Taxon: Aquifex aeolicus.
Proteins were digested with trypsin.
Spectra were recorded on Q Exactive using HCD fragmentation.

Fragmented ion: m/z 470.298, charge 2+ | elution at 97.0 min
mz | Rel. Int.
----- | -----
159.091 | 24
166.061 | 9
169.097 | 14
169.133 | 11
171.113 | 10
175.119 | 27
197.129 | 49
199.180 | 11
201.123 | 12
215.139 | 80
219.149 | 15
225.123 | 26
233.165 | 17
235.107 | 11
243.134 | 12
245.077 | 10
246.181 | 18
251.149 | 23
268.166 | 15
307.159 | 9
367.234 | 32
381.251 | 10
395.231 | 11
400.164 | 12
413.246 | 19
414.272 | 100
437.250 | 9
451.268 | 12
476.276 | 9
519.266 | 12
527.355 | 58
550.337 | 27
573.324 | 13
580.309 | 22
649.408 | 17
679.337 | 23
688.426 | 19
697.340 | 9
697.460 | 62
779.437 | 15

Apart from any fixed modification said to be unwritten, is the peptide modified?
Modifications to report: none.

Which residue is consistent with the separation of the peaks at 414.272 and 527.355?
The distance between the peaks is 113.083, which fits the residue mass of leucine or isoleucine (L/I), 113.084.

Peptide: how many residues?
The peptide is 9 residues long.

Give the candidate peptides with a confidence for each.
1) ELGIIPAVK: 0.98

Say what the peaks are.
  246.18 y2 +VK
  414.27 y4 +PA
  527.36 y5 +I
  697.46 y7 +GI
  243.13 b2 +EL
  225.12 b2-H2O
  395.23 b4-H2O
  215.14 a2
  169.10 PA internal
  171.11 LG internal
  268.17 PAV internal
  381.25 GIIP internal

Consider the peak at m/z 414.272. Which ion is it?
Peak m/z 414.272 -> y4: the last 4 residues (PAVK), charge 1+.

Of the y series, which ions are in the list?
y2, y4, y5 and y7.

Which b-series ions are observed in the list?
b2.